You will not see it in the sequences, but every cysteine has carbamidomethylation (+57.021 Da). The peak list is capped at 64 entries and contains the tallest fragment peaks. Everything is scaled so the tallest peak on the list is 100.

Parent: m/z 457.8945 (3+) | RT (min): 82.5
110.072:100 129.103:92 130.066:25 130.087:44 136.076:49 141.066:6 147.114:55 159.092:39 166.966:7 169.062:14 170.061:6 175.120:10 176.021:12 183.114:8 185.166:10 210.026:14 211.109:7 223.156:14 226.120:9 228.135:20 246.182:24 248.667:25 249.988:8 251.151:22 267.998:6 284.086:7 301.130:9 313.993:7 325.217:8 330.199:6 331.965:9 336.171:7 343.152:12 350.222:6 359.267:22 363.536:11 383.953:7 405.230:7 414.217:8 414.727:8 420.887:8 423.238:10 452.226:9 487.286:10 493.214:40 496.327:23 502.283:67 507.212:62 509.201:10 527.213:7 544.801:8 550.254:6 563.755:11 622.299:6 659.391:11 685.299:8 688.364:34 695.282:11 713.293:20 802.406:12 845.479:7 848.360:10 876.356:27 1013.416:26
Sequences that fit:
1) (pyro)-QGDDKWYHIVK	near certain, 99%
Chemical formula: C64H90N16O18; Explained intensity: 70%; Backbone bonds with an ion: 10 of 10; Observed mass: 1370.662 Da
What each peak is: 110.072 is imm. H, 129.103 is y1-H2O, 507.212 is b8 2+, 147.114 is y1, 136.076 is imm. Y, 130.087 is y1-NH3, 159.092 is imm. W, 876.356 is b7, 1013.416 is b8, 248.667 is y4 2+, 246.182 is y2, 496.327 is y4, 251.151 is HI internal, 359.267 is y3, 713.293 is b6, 223.156 is HI-CO internal, 169.062 is b2, 363.536 is y8 3+, 659.391 is y5, 695.282 is b6-H2O, 563.755 is b9 2+, 509.201 is b5-H2O, 848.360 is a7, 423.238 is y6 2+, 487.286 is y7 2+, 301.130 is YH internal, 452.226 is parent-NH3 3+, 544.801 is y8 2+, 414.727 is y6-NH3 2+, 414.217 is YHI internal, 420.887 is y10 3+, 685.299 is a6, 284.086 is b3, 845.479 is y6, 527.213 is b5, 350.222 is HIV internal, 141.066 is a2, 330.199 is y5 2+

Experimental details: The protease used was trypsin. Source instrument: Q Exactive.